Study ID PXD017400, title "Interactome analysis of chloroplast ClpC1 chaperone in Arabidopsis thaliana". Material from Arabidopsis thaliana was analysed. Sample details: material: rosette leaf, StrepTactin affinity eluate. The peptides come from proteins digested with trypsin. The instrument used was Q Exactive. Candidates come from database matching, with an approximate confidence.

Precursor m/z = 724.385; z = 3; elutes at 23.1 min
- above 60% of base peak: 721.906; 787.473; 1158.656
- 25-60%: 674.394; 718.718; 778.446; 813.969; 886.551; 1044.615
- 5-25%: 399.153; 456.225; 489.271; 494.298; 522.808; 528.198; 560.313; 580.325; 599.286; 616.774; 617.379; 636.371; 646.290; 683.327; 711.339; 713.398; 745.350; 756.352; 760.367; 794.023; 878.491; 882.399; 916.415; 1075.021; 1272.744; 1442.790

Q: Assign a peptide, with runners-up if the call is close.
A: QSAEEAIGNLNGTVIGKNTVR (secure, 99%)

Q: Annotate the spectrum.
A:
399.153 → b(4)-17
489.271 → y(4)
494.298 → y(9)^2
522.808 → y(10)^2
528.198 → b(5)-17
617.379 → y(5)
636.371 → y(12)^2
674.394 → y(6)
711.339 → b(7)-18
713.398 → y(14)-17^2
718.718 → prec-17^3
721.906 → y(14)^2
778.446 → y(15)^2
787.473 → y(7)
813.969 → y(16)^2
878.491 → y(17)^2
882.399 → b(9)-18
886.551 → y(8)
1044.615 → y(10)
1158.656 → y(11)
1442.790 → y(14)